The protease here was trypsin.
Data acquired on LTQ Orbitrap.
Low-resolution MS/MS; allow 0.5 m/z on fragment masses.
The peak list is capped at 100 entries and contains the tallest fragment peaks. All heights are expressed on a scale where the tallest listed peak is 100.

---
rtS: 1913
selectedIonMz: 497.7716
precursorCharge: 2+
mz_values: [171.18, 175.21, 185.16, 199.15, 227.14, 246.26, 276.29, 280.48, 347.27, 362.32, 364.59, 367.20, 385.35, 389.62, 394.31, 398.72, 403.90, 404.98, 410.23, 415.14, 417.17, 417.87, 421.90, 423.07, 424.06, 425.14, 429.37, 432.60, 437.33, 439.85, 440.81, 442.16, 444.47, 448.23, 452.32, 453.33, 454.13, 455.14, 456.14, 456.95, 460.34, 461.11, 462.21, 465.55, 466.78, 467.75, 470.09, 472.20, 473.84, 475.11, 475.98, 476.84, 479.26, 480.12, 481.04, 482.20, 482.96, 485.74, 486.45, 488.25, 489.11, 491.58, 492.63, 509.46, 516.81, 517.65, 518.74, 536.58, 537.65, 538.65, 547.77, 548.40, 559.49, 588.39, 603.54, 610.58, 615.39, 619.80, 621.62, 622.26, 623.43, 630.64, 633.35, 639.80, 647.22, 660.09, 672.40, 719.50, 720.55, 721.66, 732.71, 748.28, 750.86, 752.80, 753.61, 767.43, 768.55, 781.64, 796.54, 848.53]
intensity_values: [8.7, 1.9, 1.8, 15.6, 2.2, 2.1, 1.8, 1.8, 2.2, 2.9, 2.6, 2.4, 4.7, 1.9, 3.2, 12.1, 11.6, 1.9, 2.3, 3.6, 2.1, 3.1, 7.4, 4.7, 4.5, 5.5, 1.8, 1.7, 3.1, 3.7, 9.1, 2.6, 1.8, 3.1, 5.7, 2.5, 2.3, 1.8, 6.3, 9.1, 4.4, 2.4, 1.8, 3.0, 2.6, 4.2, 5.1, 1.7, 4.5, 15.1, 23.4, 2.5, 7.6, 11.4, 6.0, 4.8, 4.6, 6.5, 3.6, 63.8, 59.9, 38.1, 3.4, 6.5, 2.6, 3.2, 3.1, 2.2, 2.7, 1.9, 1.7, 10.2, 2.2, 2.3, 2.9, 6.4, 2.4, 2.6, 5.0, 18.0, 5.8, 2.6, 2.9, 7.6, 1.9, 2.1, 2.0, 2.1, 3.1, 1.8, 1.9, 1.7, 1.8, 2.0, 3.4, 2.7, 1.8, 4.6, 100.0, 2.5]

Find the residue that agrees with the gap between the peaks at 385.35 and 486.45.
gap=101.10; residue=threonine (T); residue mass=101.05

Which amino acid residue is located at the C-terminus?
The residue is lysine (K).

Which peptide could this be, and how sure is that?
1. VVWTFSQK	0.99

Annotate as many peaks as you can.
171.18 = a2, 199.15 = b2, 362.32 = y3, 385.35 = b3, 398.72 = y6++, 486.45 = b4, 509.46 = y4, 615.39 = b5-H2O, 720.55 = b6, 721.66 = b6 isotope, 796.54 = y6, 848.53 = b7

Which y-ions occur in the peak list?
y3, y4 and y6.

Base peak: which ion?
m/z 796.54 is due to y6, that is, the last 6 residues (WTFSQK), charge 1+.

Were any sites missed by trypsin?
Missed cleavages: none.

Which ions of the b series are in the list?
b2, b3, b4, b6 and b7.